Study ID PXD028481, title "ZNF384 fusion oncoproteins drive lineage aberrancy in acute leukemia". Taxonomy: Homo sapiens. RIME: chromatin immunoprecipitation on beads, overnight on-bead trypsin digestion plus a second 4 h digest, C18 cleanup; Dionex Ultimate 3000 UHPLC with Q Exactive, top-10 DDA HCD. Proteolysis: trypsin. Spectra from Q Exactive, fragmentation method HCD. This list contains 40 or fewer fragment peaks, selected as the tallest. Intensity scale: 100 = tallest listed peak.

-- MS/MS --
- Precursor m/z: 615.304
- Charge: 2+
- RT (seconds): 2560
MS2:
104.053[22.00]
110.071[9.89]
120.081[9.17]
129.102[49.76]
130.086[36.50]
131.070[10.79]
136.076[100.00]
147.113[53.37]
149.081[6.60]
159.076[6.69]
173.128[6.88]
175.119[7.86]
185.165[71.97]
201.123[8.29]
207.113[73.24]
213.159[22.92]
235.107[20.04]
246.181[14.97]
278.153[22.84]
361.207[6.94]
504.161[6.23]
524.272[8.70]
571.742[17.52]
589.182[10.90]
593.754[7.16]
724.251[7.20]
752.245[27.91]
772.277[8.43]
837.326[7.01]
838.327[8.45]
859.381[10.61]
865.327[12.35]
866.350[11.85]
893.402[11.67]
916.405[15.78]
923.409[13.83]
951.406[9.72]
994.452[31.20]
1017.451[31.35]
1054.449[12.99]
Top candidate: LVTGGYDYDVK
Confidence: 0.99
Explained intensity: 53%
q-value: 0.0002
From protein: WD repeat-containing protein 70 (WDR70, Q9NW82)
Location: 197-207
Species: Homo sapiens
Observed mass: 1228.593 Da
Fragment matches:
m/z 147.11: y1 +K
m/z 246.18: y2 +V
m/z 361.21: y3 +D
m/z 524.27: y4 +Y
m/z 859.38: y7 +GYD
m/z 916.41: y8 +G
m/z 1017.45: y9 +T
m/z 213.16: b2 +LV
m/z 129.10: y1-H2O
m/z 130.09: y1-NH3
m/z 185.17: a2
m/z 159.08: int TG
m/z 173.13: int VT-CO
m/z 201.12: int VT
m/z 136.08: Y immonium